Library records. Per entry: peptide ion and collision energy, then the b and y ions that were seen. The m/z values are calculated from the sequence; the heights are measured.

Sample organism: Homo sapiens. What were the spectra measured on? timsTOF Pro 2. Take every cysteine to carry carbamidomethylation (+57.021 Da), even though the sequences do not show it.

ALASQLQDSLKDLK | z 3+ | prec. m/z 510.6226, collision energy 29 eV
260.197	744	y(2)
375.224	450	y(3)
503.319	999	y(4)
530.306	450	y(9) 2+
616.403	313	y(5)
637.851	578	y(11) 2+
673.370	617	y(12) 2+
703.435	421	y(6)
818.462	460	y(7)
946.520	333	y(8)
1059.604	500	y(9)

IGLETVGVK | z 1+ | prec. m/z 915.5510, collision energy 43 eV
303.203	359	y(3)
402.271	375	y(4)
413.239	999	b(4)
503.319	437	y(5)
613.356	937	b(6)
632.361	468	y(6)
670.377	671	b(7)
745.445	640	y(7)
769.445	234	b(8)

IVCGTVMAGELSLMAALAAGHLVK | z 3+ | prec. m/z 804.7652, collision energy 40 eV
359.265	361	y(3)
430.212	846	b(4)
496.324	500	y(4)
553.346	153	y(5)
624.383	555	y(6)
695.420	416	y(7)
808.504	347	y(8)
832.406	999	b(8)
879.541	472	y(9)
891.984	486	y(18) 2+
950.578	139	y(10)
1081.619	555	y(11)
1194.703	139	y(12)
1281.735	166	y(13)
1394.819	166	y(14)
1580.883	333	y(16)

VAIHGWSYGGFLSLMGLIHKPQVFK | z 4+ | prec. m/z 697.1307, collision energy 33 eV
294.181	211	y(2)
393.250	153	y(3)
421.256	350	b(4)
442.261	321	y(7) 2+
478.277	255	b(5)
498.803	343	y(8) 2+
521.308	416	y(4)
583.856	87	y(10) 2+
618.361	401	y(5)
649.376	197	y(11) 2+
664.357	510	b(6)
705.918	999	y(12) 2+
746.456	766	y(6)
749.434	357	y(13) 2+
751.389	277	b(7)
805.976	423	y(14) 2+
879.510	365	y(15) 2+
883.515	80	y(7)
936.532	175	y(17) 2+
971.473	80	b(9)
996.599	474	y(8)
1018.064	445	y(18) 2+
1028.495	387	b(10)
1109.683	80	y(9)
1166.704	299	y(10)
1175.563	394	b(11)

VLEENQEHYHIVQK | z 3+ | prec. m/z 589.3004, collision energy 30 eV
275.171	449	y(2)
374.240	326	y(3)
487.324	595	y(4)
591.307	999	y(9) 2+
624.383	303	y(5)
640.289	236	b(10) 2+
648.328	359	y(10) 2+
712.849	236	y(11) 2+
713.346	741	b(6)
777.371	640	y(12) 2+
787.446	427	y(6)
833.913	662	y(13) 2+
924.505	314	y(7)
1053.548	258	y(8)
1181.606	247	y(9)
1279.570	236	b(10)

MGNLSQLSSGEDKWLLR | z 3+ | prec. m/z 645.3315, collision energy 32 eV
288.203	436	y(2)
303.112	680	b(3)
401.287	383	y(3)
415.748	924	y(6) 2+
416.196	106	b(4)
508.780	659	y(8) 2+
552.296	436	y(9) 2+
587.366	999	y(4)
595.812	159	y(10) 2+
652.354	563	y(11) 2+
716.383	723	y(12) 2+
759.899	510	y(13) 2+
816.441	744	y(14) 2+
830.488	244	y(6)
901.973	425	y(16) 2+
959.531	255	y(7)
1103.584	404	y(9)
1190.616	223	y(10)
1303.700	106	y(11)

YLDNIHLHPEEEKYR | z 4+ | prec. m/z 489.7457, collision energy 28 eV
338.182	126	y(2)
427.206	344	y(6) 2+
466.277	402	y(3)
475.733	861	y(7) 2+
506.225	264	b(4)
595.320	448	y(4)
600.804	735	y(9) 2+
669.333	850	y(10) 2+
724.362	999	y(5)
725.875	299	y(11) 2+
782.897	138	y(12) 2+
840.410	574	y(13) 2+
853.405	115	y(6)
950.458	850	y(7)
1087.517	494	y(8)

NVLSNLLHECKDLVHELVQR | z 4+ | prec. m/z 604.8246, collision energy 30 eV
303.178	437	y(2)
327.203	156	b(3)
391.219	999	y(6) 2+
402.246	219	y(3)
440.754	239	y(7) 2+
497.296	281	y(8) 2+
515.330	104	y(4)
618.857	437	y(10) 2+
641.362	260	b(6)
644.373	822	y(5)
698.872	219	y(11) 2+
763.393	354	y(12) 2+
781.432	437	y(6)
831.923	593	y(13) 2+
880.500	302	y(7)
888.465	312	y(14) 2+
945.007	500	y(15) 2+
993.584	125	y(8)
1045.544	656	y(17) 2+
1108.611	104	y(9)

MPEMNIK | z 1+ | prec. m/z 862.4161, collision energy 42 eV
358.143	888	b(3)
374.240	444	y(3)
489.184	308	b(4)
505.280	493	y(4)
603.227	999	b(5)
634.323	561	y(5)
716.311	684	b(6)
731.376	752	y(6)